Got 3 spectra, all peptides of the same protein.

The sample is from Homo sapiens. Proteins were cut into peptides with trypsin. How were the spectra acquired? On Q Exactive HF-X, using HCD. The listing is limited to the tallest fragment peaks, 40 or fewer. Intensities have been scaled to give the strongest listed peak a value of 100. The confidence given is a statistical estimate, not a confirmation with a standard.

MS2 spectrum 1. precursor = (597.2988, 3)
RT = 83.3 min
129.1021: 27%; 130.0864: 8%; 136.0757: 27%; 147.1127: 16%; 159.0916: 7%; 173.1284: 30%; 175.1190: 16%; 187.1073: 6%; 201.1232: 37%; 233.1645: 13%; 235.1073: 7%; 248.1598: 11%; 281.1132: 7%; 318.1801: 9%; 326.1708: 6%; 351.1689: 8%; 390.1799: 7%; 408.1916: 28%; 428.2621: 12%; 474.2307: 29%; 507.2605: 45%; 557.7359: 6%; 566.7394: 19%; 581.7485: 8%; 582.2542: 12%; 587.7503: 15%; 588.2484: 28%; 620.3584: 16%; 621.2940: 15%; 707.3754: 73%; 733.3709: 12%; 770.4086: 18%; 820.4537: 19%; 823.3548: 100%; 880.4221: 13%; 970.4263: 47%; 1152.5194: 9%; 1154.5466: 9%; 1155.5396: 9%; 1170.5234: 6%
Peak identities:
129.10	y1-H2O
130.09	y1-NH3
147.11	y1
173.13	internal LS-CO
201.12	internal LS
235.11	internal FS
248.16	y2
351.17	y3
390.18	y4-H2O
408.19	y4
474.23	b4
507.26	y5
621.29	b5
707.38	y7
820.45	y8
823.35	b7
970.43	b8
1152.52	b10-H2O
Ranked matches:
1. RTTDFSDFLSIVGCTK (prob. 0.99)

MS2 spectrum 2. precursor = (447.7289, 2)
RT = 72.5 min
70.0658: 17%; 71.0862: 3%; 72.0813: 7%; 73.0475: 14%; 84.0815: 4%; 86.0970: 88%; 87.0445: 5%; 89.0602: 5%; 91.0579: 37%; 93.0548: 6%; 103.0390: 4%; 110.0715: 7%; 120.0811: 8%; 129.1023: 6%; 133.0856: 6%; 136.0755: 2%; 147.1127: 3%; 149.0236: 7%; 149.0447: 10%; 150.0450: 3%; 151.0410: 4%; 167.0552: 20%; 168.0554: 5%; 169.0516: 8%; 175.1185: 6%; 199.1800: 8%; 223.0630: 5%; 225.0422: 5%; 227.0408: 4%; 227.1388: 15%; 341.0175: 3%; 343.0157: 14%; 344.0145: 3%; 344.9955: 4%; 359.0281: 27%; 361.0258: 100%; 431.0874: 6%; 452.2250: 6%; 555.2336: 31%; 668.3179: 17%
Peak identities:
86.10	imm(L/I)
136.08	imm(Y)
175.12	y1
227.14	b2
452.23	y3
555.23	y4
668.32	y5
Ranked matches:
1. (+42.01)-ALLCYNR (prob. 0.99)

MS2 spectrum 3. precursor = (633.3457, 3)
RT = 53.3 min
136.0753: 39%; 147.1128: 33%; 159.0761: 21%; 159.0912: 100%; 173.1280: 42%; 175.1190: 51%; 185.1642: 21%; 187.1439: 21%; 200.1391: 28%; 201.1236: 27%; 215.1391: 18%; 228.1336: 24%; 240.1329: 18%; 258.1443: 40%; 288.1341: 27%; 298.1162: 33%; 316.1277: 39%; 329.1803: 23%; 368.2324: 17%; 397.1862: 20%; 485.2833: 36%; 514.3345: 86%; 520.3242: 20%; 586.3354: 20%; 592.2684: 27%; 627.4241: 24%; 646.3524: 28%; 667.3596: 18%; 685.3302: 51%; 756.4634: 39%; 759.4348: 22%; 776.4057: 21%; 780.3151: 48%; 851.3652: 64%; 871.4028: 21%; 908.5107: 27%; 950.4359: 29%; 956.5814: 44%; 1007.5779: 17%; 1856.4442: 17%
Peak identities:
147.11	y1
159.09	imm(W)
200.14	b2
240.13	internal PAA
329.18	b3
514.33	y5
627.42	y6
685.33	b6
756.46	y7
871.40	b7
956.58	y9
Ranked matches:
1. KAEPMQWASLELPAAKK (prob. 0.99)

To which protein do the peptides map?
Cysteine and histidine-rich domain-containing protein 1 (CHORDC1, Q9UHD1).

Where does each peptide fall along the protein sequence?
ALLCYNR (2-8), RTTDFSDFLSIVGCTK (46-61), KAEPMQWASLELPAAKK (306-322).

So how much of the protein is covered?
They account for 40 of the protein's 332 residues (12%).